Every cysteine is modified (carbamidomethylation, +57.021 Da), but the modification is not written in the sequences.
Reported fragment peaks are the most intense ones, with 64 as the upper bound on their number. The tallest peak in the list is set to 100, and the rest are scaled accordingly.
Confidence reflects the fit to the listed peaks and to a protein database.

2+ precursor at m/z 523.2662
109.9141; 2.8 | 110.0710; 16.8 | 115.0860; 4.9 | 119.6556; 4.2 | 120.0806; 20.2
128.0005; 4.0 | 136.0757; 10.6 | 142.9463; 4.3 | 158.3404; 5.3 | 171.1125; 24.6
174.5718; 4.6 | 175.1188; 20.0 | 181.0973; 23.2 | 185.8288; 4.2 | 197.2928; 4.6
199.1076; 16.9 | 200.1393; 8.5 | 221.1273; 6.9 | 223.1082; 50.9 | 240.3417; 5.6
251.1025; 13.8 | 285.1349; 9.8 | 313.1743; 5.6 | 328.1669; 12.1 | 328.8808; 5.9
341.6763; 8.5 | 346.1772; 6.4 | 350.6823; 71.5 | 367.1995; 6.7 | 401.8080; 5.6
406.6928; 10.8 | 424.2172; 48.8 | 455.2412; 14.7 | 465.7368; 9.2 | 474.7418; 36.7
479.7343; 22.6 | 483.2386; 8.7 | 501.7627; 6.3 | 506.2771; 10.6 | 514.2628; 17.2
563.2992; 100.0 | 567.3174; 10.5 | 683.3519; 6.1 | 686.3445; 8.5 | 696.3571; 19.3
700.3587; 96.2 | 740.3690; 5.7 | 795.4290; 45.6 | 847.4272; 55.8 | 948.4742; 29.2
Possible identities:
  PTFHGTVMR, almost certain
Modified residues: none
Precursor error: +0.3 ppm
From protein: Leucine-binding protein domain-containing protein (FEAC_01550, A0A0D8FY18)
Position in protein: 266-274
Species: Ferrimicrobium acidiphilum
Peptide ends: one end was not made by the enzyme
Order not fixed by the main ion series: T6-V7
Identified fragments: 110.0710 is imm(H), 120.0806 is imm(F), 171.1125 is a2, 175.1188 is y1, 181.0973 is b2-H2O, 199.1076 is b2, 285.1349 is internal FH, 328.1669 is b3-H2O, 341.6763 is y6-H2O^2+, 346.1772 is b3, 350.6823 is y6^2+, 424.2172 is y7^2+, 455.2412 is a4, 465.7368 is y8-H2O^2+, 474.7418 is y8^2+, 483.2386 is b4, 506.2771 is y4, 514.2628 is p-H2O^2+, 563.2992 is y5, 700.3587 is y6, 740.3690 is b7, 847.4272 is y7, 948.4742 is y8

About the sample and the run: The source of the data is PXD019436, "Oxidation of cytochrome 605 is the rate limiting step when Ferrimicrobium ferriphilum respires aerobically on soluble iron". organism=Ferrimicrobium acidiphilum DSM 19497. Sample details: strain: DSM 19497; material: cells. The proteins had been digested by trypsin. Tandem mass spectra were obtained on Orbitrap Fusion by means of HCD fragmentation.